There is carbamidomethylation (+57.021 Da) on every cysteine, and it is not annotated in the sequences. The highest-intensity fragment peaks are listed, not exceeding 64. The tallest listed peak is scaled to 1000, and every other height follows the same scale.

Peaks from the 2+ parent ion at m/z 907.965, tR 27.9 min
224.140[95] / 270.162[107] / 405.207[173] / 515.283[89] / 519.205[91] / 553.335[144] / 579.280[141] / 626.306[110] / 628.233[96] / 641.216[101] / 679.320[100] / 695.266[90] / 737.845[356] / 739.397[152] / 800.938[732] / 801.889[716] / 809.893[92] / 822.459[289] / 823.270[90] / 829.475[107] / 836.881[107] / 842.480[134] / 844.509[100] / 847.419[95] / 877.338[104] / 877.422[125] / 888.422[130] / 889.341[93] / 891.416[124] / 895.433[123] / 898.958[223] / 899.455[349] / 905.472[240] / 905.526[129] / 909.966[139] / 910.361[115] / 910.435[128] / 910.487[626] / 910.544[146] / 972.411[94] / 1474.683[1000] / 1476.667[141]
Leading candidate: VIKPDADAQNIASSTER, probability 0.90
Theoretical neutral mass: 1813.9170 Da; Intensity explained: 41%; Backbone bonds with an ion: 7 of 16; Measured neutral mass: 1813.915 Da
Peak identities:
y3 405.207
b5 553.335
y5 579.280
y14^2+ 737.845
b7 739.397
y15^2+ 801.889
y8 877.422
prec-18^2+ 898.958
prec-17^2+ 899.455
y14 1474.683

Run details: The specimen is from Arabidopsis thaliana. Recorded for this sample: extract: IgG bead affinity purification, in-gel tryptic digest. Cleaved with trypsin. Acquired on maXis.